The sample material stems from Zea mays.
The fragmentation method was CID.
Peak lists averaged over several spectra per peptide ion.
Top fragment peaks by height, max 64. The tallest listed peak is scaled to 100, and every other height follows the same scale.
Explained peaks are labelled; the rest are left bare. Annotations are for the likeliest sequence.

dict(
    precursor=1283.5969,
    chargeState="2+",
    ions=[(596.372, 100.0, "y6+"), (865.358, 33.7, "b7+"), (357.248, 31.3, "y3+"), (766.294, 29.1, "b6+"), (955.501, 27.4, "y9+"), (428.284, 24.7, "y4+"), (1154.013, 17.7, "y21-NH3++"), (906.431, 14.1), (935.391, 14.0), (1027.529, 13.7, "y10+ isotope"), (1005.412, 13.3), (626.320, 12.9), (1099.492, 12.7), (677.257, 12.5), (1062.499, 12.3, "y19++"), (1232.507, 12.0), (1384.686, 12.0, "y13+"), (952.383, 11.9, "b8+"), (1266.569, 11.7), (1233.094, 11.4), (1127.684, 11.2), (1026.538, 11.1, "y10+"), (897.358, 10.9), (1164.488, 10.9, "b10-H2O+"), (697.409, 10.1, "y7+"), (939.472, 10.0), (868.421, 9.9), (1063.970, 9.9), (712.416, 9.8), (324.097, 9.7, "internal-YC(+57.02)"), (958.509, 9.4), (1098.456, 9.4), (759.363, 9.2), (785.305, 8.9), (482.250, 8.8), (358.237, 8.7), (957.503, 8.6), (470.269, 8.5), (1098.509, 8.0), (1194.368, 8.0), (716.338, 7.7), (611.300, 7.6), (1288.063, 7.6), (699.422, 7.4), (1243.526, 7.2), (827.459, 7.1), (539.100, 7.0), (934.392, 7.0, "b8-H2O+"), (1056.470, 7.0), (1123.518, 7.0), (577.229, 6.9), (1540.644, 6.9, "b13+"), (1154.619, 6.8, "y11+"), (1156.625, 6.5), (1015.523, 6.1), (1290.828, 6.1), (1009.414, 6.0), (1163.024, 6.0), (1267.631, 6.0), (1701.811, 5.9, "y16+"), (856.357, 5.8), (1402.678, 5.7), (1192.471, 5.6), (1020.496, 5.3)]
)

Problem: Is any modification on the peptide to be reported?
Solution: Yes, it is modified: carbamidomethylation on C6.

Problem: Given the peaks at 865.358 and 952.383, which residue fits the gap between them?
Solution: The step is 87.025; serine (S) has residue mass 87.032 and matches it.

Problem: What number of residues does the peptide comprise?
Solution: Residues: 23.

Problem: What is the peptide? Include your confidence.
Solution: ELEAYC(+57.02)VSTETEQAEETPAAPLK
Estimated probability: 99%

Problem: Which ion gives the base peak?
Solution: It is y6+ at m/z 596.372: the last 6 residues (PAAPLK), charge 1+.

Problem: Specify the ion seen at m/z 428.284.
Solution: The m/z 428.284 peak is y4+, meaning the last 4 residues (APLK), charge 1+.

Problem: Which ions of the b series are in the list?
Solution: b6, b7, b8 and b13.

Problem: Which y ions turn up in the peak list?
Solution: y3, y4, y6, y7, y9, y10, y11, y13, y16 and y19.